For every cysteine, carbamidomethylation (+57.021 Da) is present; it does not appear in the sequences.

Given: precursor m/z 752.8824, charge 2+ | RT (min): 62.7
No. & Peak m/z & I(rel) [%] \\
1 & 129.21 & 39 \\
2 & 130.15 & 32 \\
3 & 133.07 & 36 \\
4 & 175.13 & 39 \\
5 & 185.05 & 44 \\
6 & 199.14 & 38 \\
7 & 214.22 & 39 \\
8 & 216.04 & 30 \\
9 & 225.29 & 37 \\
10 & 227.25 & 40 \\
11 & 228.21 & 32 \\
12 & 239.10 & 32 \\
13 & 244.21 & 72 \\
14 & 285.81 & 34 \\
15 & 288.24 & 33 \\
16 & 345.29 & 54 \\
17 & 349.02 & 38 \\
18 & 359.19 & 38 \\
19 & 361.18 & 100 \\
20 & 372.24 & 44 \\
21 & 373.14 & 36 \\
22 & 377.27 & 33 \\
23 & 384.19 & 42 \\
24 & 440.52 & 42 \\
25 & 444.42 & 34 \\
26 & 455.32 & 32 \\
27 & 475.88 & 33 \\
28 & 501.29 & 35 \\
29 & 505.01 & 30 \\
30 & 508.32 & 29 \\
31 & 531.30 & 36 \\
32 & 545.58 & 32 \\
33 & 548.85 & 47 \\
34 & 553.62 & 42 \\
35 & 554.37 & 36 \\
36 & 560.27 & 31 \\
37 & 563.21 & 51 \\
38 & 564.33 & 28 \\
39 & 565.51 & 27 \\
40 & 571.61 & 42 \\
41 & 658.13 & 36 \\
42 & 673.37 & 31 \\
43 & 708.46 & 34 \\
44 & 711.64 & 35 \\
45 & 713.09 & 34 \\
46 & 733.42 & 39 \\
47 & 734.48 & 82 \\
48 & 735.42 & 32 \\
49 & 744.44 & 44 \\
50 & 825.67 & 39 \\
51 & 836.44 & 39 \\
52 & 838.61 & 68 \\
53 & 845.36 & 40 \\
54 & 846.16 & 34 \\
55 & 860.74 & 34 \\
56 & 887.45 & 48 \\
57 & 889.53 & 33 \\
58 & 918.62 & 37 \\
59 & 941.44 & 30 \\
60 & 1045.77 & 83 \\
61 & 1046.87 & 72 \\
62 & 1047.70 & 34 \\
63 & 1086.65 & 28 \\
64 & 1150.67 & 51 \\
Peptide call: IIQGGM[Oxidation]GVAVSDWR 99%
Calculated mass: 1503.7504 Da | Cleavages seen: 8 of 13 | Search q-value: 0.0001 | Source protein: Uncharacterized protein (DR_2545, Q9RRE7) | Position in protein: 15-28 | Observed mass: 1503.750 Da
Peak annotations:
| m/z | ion |
|---|---|
| 175.13 | y1 |
| 361.18 | y2 |
| 563.21 | y4 |
| 733.42 | y6 |
| 889.53 | y8 |
| 1150.67 | y11 |
| 227.25 | b2 |
| 673.37 | b7 |
| 199.14 | a2 |

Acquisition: The enzyme used for digestion was trypsin. Tandem mass spectra were obtained by HCD. Fragments were measured at unit resolution, so match them within 0.5 m/z.